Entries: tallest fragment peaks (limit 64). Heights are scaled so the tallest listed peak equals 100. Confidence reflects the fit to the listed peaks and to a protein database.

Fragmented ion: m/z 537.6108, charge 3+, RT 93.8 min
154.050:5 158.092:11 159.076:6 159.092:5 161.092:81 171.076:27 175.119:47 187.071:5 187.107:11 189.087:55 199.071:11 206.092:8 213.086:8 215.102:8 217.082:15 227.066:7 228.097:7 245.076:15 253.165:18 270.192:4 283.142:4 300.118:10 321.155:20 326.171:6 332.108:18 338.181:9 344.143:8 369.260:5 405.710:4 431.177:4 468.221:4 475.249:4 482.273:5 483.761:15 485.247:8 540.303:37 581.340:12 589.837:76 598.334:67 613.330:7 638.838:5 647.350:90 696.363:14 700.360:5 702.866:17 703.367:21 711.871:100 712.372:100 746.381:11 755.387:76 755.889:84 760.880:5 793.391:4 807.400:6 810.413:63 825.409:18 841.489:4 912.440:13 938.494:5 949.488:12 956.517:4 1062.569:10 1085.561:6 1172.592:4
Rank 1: TSEDVLRPDLFYR
Estimated probability: 0.99
Chemical formula: C72H111N19O23
Precursor error: +0.3 ppm
Cleavages seen: 11 of 12
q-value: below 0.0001
From protein: C4-dicarboxylate transport transcriptional regulatory protein DctD (dctD-1, Q5LS76)
Species: Ruegeria pomeroyi
Labelled peaks: y_11++ iso1 712.372 | y_11++ 711.871 | y_10++ 647.350 | y_12++ iso1 755.889 | a_2+ 161.092 | y_9++ 589.837 | y_12++ 755.387 | y_4+ 598.334 | y_6+ 810.413 | b_2+ 189.087 | y_1+ 175.119 | y_8++ 540.303 | b_2-H2O+ 171.076 | y_11-H2O++ iso1 703.367 | y_2-NH3+ 321.155 | internal SED 332.108 | y_11-H2O++ 702.866 | y_7++ 483.761 | internal ED 245.076 | internal SE 217.082 | y_7-NH3+ 949.488 | internal DV-CO 187.107 | y_1-NH3+ 158.092 | y_12-H2O++ 746.381 | internal SE-H2O 199.071 | y_8-NH3+ 1062.569 | b_3-H2O+ 300.118 | y_2+ 338.181 | internal PD 213.086 | internal EDV 344.143 | y_3+ 485.247 | internal DV 215.102 | internal ED-H2O 227.066 | internal PDL 326.171 | y_10-NH3++ 638.838 | internal VLR 369.260 | internal LRPD 482.273 | y_7-NH3++ 475.249 | internal LR 270.192 | y_6-NH3+ 793.391 | y_3-NH3+ 468.221 | internal SEDV 431.177 | y_6++ 405.710

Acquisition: Species listed for the study: Alteromonas macleodii and Ruegeria pomeroyi DSS-3. Recorded for this sample: strain: DSS-3; material: cells; medium: glucose + acetate. Protease for the digest: trypsin. Spectrometer: Orbitrap Fusion.